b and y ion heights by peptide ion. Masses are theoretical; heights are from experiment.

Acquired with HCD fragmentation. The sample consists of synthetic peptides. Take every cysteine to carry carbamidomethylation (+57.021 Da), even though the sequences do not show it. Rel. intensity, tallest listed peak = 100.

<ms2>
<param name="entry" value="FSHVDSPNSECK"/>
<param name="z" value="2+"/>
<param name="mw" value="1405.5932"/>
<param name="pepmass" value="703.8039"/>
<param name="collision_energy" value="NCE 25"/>
<masses>147.113 235.108 307.143 372.167 436.186 471.235 523.218 586.262 586.754 630.270 673.294 734.314 821.346 884.390 936.373 971.422 1035.441 1100.464 1172.500 1260.495</masses>
<heights>3 1 12 27 1 21 1 13 100 16 7 11 19 1 48 1 25 6 3 3</heights>
<assignment>"y(1)" "b(2)" "y(2)" "b(3)" "y(3)" "b(4)" "y(4)" "b(5)" "y(10)++" "y(11)++" "b(6)" "y(6)" "y(7)" "b(8)" "y(8)" "b(9)" "y(9)" "b(10)" "y(10)" "b(11)"</assignment>
</ms2>

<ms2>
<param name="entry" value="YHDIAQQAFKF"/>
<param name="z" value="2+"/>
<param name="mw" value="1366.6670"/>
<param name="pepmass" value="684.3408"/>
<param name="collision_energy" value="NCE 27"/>
<masses>166.086 294.181 301.130 364.672 416.156 428.701 441.250 464.220 512.287 529.241 537.754 600.278 601.801 602.809 640.345 728.336 768.404 839.441 856.395 927.432 952.525 1067.552 1074.500 1204.611</masses>
<heights>3 35 100 2 39 8 13 7 11 17 1 14 5 65 8 15 9 28 16 40 22 88 46 1</heights>
<assignment>"y(1)" "y(2)" "b(2)" "b(6)++" "b(3)" "b(7)++" "y(3)" "b(8)++" "y(4)" "b(4)" "b(9)++" "b(5)" "b(10)++" "y(10)++" "y(5)" "b(6)" "y(6)" "y(7)" "b(7)" "b(8)" "y(8)" "y(9)" "b(9)" "y(10)"</assignment>
</ms2>

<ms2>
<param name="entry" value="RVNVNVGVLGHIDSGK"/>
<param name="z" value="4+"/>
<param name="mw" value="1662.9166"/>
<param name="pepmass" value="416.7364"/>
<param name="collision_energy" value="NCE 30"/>
<masses>147.113 204.134 256.177 291.166 292.169 328.182 328.672 357.182 370.214 370.220 406.193 413.725 463.259 469.288 491.769 519.277 541.304 583.331 656.336 713.358 739.421 826.442 982.532</masses>
<heights>27 15 10 36 11 3 30 37 98 98 21 66 9 69 39 28 3 100 18 56 6 32 8</heights>
<assignment>"y(1)" "y(2)" "b(2)" "y(3)" "b(5)++" "y(10)+++" "y(6)++" "y(7)++" "b(7)++" "b(3)" "y(4)" "y(8)++" "y(9)++" "b(4)" "y(10)++" "y(5)" "y(11)++" "b(5)" "y(6)" "y(7)" "b(7)" "y(8)" "y(10)"</assignment>
</ms2>

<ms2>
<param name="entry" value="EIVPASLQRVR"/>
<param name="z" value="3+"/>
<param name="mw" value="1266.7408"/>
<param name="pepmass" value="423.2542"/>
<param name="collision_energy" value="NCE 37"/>
<masses>175.119 243.134 274.187 279.677 336.219 342.202 379.735 415.254 430.288 463.780 513.314 558.347 671.431 710.408 758.463 829.500 926.553</masses>
<heights>14 8 3 1 2 1 14 37 1 100 16 2 2 1 6 6 2</heights>
<assignment>"y(1)" "b(2)" "y(2)" "y(4)++" "y(5)++" "b(3)" "y(6)++" "y(7)++" "y(3)" "y(8)++" "y(9)++" "y(4)" "y(5)" "b(7)" "y(6)" "y(7)" "y(8)"</assignment>
</ms2>

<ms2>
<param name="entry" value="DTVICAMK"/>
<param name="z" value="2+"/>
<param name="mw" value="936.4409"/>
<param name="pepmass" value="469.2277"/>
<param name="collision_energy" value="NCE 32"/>
<masses>147.113 217.082 255.114 278.153 311.656 316.150 349.190 361.190 429.234 509.221 622.305 721.374 822.421</masses>
<heights>18 39 1 22 2 5 26 2 1 72 100 63 1</heights>
<assignment>"y(1)" "b(2)" "y(4)++" "y(2)" "y(5)++" "b(3)" "y(3)" "y(6)++" "b(4)" "y(4)" "y(5)" "y(6)" "y(7)"</assignment>
</ms2>

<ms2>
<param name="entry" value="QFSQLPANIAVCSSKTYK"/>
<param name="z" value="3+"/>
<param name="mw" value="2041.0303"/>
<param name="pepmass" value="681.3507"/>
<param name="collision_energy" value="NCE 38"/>
<masses>147.113 276.134 310.176 363.166 411.224 437.210 491.225 539.319 604.309 626.351 635.827 671.345 713.383 719.872 772.399 840.443 873.413 886.442 972.482 1043.519 1156.603 1270.646 1341.683 1438.736</masses>
<heights>28 21 29 36 41 19 6 22 27 29 4 5 47 28 5 5 86 6 74 100 21 6 5 13</heights>
<assignment>"y(1)" "b(2)" "y(2)" "b(3)" "y(3)" "y(7)++" "b(4)" "y(4)" "b(5)" "y(5)" "y(11)++" "y(12)++" "y(6)" "y(13)++" "b(7)" "y(15)++" "y(7)" "b(8)" "y(8)" "y(9)" "y(10)" "y(11)" "y(12)" "y(13)"</assignment>
</ms2>

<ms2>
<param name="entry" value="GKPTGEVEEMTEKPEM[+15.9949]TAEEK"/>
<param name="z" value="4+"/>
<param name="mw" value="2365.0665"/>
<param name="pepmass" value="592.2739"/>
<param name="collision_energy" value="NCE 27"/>
<masses>147.113 186.124 203.103 276.155 283.176 285.648 289.145 335.182 362.663 384.224 399.703 405.198 436.871 441.246 464.225 475.710 476.235 480.551 505.245 523.565 529.745 539.758 566.580 570.288 577.283 580.269 597.271 599.602 604.279 654.803 669.357 708.837 720.323 724.318 727.657 784.845 798.399 821.885 849.366 853.361 895.403 898.900 927.442 945.927 950.414 963.421 991.932 1042.456 1058.482 1078.509 1207.551 1308.599</masses>
<heights>3 29 2 9 1 2 1 4 1 3 7 2 7 2 7 5 5 8 1 1 2 21 1 32 7 1 1 1 22 100 27 1 64 3 11 49 16 1 18 1 1 2 18 1 20 1 1 1 2 2 1 1</heights>
<assignment>"y(1)" "b(2)" "y(3)++" "y(2)" "b(3)" "b(6)++" "y(5)++" "b(7)++" "y(6)++" "b(4)" "b(8)++" "y(3)" "y(11)+++" "b(5)" "b(9)++" "y(8)++" "y(4)" "y(12)+++" "b(14)+++" "y(13)+++" "b(10)++" "y(9)++" "y(14)+++" "b(6)" "y(5)" "b(11)++" "b(16)+++" "y(15)+++" "y(10)++" "y(11)++" "b(7)" "b(13)++" "y(12)++" "y(6)" "y(19)+++" "y(13)++" "b(8)" "b(15)++" "y(14)++" "y(7)" "b(16)++" "y(15)++" "b(9)" "b(17)++" "y(8)" "y(16)++" "y(17)++" "y(18)++" "b(10)" "y(9)" "y(10)" "y(11)"</assignment>
</ms2>

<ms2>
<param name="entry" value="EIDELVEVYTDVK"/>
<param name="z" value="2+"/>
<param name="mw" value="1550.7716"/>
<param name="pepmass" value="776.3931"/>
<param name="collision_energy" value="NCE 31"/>
<masses>147.113 243.134 246.181 358.161 361.208 462.256 487.203 600.288 625.319 699.356 724.388 828.399 853.430 927.467 952.499 1065.583 1194.625 1309.652</masses>
<heights>21 28 32 64 21 37 36 14 57 4 43 2 97 2 100 40 13 48</heights>
<assignment>"y(1)" "b(2)" "y(2)" "b(3)" "y(3)" "y(4)" "b(4)" "b(5)" "y(5)" "b(6)" "y(6)" "b(7)" "y(7)" "b(8)" "y(8)" "y(9)" "y(10)" "y(11)"</assignment>
</ms2>

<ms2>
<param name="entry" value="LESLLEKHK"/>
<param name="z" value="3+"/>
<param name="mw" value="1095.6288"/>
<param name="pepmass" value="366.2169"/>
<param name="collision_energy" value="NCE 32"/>
<masses>147.113 243.134 284.172 327.700 330.166 384.242 412.267 427.758 443.250 492.280 541.309 654.393 767.477 854.509</masses>
<heights>43 33 100 18 19 12 36 16 7 6 54 79 14 5</heights>
<assignment>"y(1)" "b(2)" "y(2)" "y(5)++" "b(3)" "y(6)++" "y(3)" "y(7)++" "b(4)" "y(8)++" "y(4)" "y(5)" "y(6)" "y(7)"</assignment>
</ms2>

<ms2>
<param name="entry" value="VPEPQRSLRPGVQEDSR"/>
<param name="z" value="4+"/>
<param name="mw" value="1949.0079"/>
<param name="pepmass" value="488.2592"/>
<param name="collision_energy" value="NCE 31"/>
<masses>175.119 197.128 326.171 348.512 395.688 444.215 454.253 482.272 506.221 509.938 522.265 542.289 578.807 585.303 617.654 622.323 812.929 877.451 887.422</masses>
<heights>5 4 1 3 2 1 1 2 1 1 16 96 1 33 100 3 1 1 1</heights>
<assignment>"y(1)" "b(2)" "b(3)" "y(9)+++" "y(7)++" "y(8)++" "b(8)++" "b(13)+++" "y(4)" "y(13)+++" "y(9)++" "y(14)+++" "y(10)++" "y(15)+++" "y(16)+++" "y(11)++" "y(14)++" "y(15)++" "y(8)"</assignment>
</ms2>